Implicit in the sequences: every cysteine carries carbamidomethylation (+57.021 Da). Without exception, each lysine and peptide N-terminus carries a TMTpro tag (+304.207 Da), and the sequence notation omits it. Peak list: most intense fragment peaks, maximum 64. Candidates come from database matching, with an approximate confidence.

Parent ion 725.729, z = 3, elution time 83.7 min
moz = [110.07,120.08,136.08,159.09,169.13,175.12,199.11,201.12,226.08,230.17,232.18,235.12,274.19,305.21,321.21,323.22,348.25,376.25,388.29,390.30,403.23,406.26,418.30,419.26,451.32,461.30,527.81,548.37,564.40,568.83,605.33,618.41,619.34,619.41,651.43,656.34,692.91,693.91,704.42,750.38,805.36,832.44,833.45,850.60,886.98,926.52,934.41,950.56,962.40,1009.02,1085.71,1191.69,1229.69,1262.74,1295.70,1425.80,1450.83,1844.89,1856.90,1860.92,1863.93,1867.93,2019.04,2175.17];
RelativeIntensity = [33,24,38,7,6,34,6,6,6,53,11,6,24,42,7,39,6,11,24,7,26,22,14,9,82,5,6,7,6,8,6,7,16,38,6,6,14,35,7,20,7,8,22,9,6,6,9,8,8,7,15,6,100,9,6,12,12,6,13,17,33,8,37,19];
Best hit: AENMYAQIKDEVR
Certainty: very strong, 99%
Lower-ranked matches: -
Mods: only the fixed ones
Molecular formula: C82[13C]14H157N21[15N]4O29S
Explained intensity: 25%
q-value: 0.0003
Protein: Microtubule-actin cross-linking factor 1, isoforms 6/7 (Macf1, Q69ZZ9)
Protein's organism: Mus musculus
Peak labels: 305.21 intact tag | 136.08 Imm-Y | 175.12 y(1) | 403.23 y(3) | 274.19 y(2) | 750.38 b(4) | 2175.17 parent | 619.34 b(3) | 1425.80 y(9) | 376.25 b(1) | 1262.74 y(8) | 950.56 y(5) | 348.25 a(1) | 886.98 b(10)++ | 1191.69 y(7)

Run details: The sample was taken from Mus musculus. The peptides result from digestion with trypsin. What were the spectra measured on? Orbitrap Fusion Lumos.